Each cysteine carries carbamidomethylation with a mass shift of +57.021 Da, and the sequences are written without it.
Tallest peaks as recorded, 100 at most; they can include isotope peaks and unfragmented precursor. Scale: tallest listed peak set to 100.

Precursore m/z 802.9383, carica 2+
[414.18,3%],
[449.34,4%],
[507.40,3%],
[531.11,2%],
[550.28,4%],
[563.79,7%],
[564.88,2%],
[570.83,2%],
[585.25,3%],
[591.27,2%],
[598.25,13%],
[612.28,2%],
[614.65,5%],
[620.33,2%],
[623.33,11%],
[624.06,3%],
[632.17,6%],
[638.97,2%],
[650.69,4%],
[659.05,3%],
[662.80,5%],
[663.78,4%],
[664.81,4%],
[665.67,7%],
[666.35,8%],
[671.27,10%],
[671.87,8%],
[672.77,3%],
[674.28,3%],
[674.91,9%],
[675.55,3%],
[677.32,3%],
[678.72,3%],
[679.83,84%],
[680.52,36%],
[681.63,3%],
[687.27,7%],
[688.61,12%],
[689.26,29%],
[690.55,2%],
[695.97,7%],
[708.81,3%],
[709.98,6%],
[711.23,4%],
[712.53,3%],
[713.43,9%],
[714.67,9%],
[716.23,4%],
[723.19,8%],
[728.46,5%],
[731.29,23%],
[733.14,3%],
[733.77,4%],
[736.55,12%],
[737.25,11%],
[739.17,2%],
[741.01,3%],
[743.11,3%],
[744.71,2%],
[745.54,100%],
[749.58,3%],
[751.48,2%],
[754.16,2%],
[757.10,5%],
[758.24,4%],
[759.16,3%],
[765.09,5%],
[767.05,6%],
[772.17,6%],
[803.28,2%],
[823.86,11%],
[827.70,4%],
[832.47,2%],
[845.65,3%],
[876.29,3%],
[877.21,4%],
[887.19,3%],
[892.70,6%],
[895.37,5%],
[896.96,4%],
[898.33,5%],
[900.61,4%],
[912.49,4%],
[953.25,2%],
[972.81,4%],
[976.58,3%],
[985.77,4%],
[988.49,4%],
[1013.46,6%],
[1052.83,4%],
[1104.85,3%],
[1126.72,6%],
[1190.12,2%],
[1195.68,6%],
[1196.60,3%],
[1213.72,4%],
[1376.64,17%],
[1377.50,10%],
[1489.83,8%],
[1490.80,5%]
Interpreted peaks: 713.43 b7 | 1013.46 b9 +NW | 1126.72 b10 +I | 1213.72 b11 +S | 1376.64 b12 +Y | 689.26 b12^2 | 1195.68 b11-H2O | 679.83 b12-H2O^2 | 736.55 y13-H2O^2 or b13-H2O^2 | 745.54 y13^2 or b13^2 | 1489.83 y13 or b13 | 1377.50 b12 13C
Ranked matches:
- DGISKIVNWISYIP: 95%
PTMs: none
Mass error: +0.7 ppm
Matched intensity: 40%
Bond coverage: 5 of 13
Source protein: Acetyl-CoA carboxylase (cut6, P78820)
Taxon: Schizosaccharomyces pombe

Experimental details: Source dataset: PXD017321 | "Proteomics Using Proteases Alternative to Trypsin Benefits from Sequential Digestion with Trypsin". Sample: Schizosaccharomyces pombe OY26. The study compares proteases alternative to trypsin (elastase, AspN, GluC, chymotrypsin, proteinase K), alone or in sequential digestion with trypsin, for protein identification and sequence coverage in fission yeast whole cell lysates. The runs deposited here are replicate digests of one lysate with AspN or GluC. Conditions of this sample: strain: oy26; material: whole cell lysate; extract: in-gel digest with AspN. Digestion of the proteins employed Asp-N. MS/MS on LTQ Orbitrap Elite, fragmentation by CID. Fragment tolerance: 0.5 m/z.